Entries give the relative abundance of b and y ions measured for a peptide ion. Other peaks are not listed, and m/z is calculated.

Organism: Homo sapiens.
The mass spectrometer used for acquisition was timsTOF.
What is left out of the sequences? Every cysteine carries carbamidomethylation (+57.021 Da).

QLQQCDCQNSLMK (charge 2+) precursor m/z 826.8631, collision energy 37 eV
370.208(688) <b3>; 391.237(844) <y3>; 478.269(495) <y4>; 498.267(532) <b4>; 592.312(725) <y5>; 658.298(477) <b5>
720.371(440) <y6>; 773.325(477) <b6>; 880.402(523) <y7>; 995.428(1000) <y8>; 1155.459(248) <y9>; 1283.518(257) <y10>
1411.576(312) <y11>

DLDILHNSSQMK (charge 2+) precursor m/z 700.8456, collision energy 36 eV
278.153(729) <y2>; 344.145(1000) <b3>; 457.229(860) <b4>; 493.244(626) <y4>; 694.319(383) <y6>; 707.372(720) <b6>
821.415(411) <b7>; 831.378(925) <y7>; 944.462(421) <y8>; 995.479(542) <b9>; 1057.546(570) <y9>; 1172.573(570) <y10>

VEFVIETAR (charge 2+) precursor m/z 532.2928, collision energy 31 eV
229.118(202) <b2>; 347.204(213) <y3>; 376.187(221) <b3>; 475.255(255) <b4>; 476.246(125) <y4>; 589.330(1000) <y5>
688.399(481) <y6>; 818.429(223) <b7>; 835.467(271) <y7>; 964.510(319) <y8>

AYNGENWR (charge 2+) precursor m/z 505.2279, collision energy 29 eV
235.108(304) <b2>; 361.198(284) <y2>; 406.172(176) <b4>; 475.241(98) <y3>; 604.284(70) <y4>; 649.258(259) <b6>
661.305(538) <y5>; 775.348(1000) <y6>; 938.411(168) <y7>

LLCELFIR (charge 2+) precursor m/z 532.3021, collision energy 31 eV
227.175(167) <b2>; 288.203(144) <y2>; 387.206(116) <b3>; 435.271(166) <y3>; 516.249(88) <b4>; 548.355(449) <y4>
677.398(808) <y5>; 837.429(1000) <y6>; 950.513(139) <y7>

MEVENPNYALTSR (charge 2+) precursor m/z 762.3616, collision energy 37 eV
261.090(545) <b2>; 360.159(202) <b3>; 363.199(483) <y3>; 476.283(562) <y4>; 489.201(551) <b4>; 547.320(382) <y5>
603.244(1000) <b5>; 700.297(303) <b6>; 710.383(259) <y6>; 814.340(528) <b7>; 824.426(191) <y7>; 921.479(955) <y8>
977.403(270) <b8>; 1035.522(747) <y9>; 1164.564(534) <y10>; 1263.633(169) <y11>

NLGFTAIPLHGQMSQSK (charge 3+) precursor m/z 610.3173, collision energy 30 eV
228.134(249) <b2>; 285.156(346) <b3>; 362.203(349) <y3>; 451.711(260) <y8^2>; 533.272(136) <b5>; 556.779(1000) <y10^2>
580.276(266) <y5>; 604.309(100) <b6>; 613.322(468) <y11^2>; 648.840(327) <y12^2>; 699.364(277) <y13^2>; 708.334(183) <y6>
717.393(180) <b7>; 765.356(407) <y7>; 772.898(302) <y14^2>; 801.409(884) <y15^2>; 902.415(166) <y8>; 1015.499(161) <y9>
1112.552(346) <y10>; 1225.636(222) <y11>; 1296.673(180) <y12>

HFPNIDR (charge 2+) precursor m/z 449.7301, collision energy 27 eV
285.135(106) <b2>; 290.146(88) <y2>; 403.230(88) <y3>; 517.273(108) <y4>; 609.314(21) <b5>; 614.326(1000) <y5>
724.341(41) <b6>; 761.394(203) <y6>

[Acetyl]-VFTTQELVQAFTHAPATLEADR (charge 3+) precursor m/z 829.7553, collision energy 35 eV
289.155(550) <b2>; 361.183(302) <y3>; 390.202(296) <b3>; 491.250(444) <b4>; 603.310(476) <y5>; 619.309(212) <b5>
664.833(529) <y12^2>; 700.352(460) <y13^2>; 704.357(492) <y6>; 748.351(328) <b6>; 764.381(460) <y14^2>; 813.915(640) <y15^2>
861.435(254) <b7>; 870.457(365) <y16^2>; 872.447(190) <y8>; 934.979(481) <y17^2>; 943.484(625) <y9>; 960.504(132) <b8>
999.008(402) <y18^2>; 999.520(1000) <b18^2>; 1049.532(497) <y19^2>; 1080.543(185) <y10>; 1100.056(778) <y20^2>; 1159.599(407) <b10>
1173.590(698) <y21^2>; 1399.696(323) <y13>

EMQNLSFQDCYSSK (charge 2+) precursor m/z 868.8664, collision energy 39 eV
234.145(220) <y2>; 261.090(79) <b2>; 321.177(290) <y3>; 389.149(364) <b3>; 484.240(186) <y4>; 503.192(104) <b4>
616.276(668) <b5>; 644.271(490) <y5>; 703.308(178) <b6>; 759.298(785) <y6>; 850.376(158) <b7>; 887.356(280) <y7>
978.435(161) <b8>; 1034.425(446) <y8>; 1093.462(99) <b9>; 1121.457(1000) <y9>; 1234.541(218) <y10>; 1253.493(191) <b10>
1348.584(168) <y11>; 1416.556(134) <b11>; 1476.642(72) <y12>; 1503.588(109) <b12>; 1590.620(99) <b13>

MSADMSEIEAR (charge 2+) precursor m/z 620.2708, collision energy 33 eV
246.156(904) <y2>; 375.199(832) <y3>; 405.144(856) <b4>; 488.283(464) <y4>; 536.184(384) <b5>; 617.325(600) <y5>
623.216(600) <b6>; 704.357(704) <y6>; 752.259(240) <b7>; 835.398(1000) <y7>; 865.343(368) <b8>; 950.425(328) <y8>
1021.462(768) <y9>; 1108.494(384) <y10>

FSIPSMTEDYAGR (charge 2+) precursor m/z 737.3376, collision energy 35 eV
235.108(293) <b2>; 303.178(409) <y3>; 466.241(730) <y4>; 581.268(358) <y5>; 663.317(144) <b6>; 710.310(474) <y6>
811.358(516) <y7>; 942.399(391) <y8>; 1008.434(335) <b9>; 1029.431(205) <y9>; 1126.483(1000) <y10>; 1239.567(428) <y11>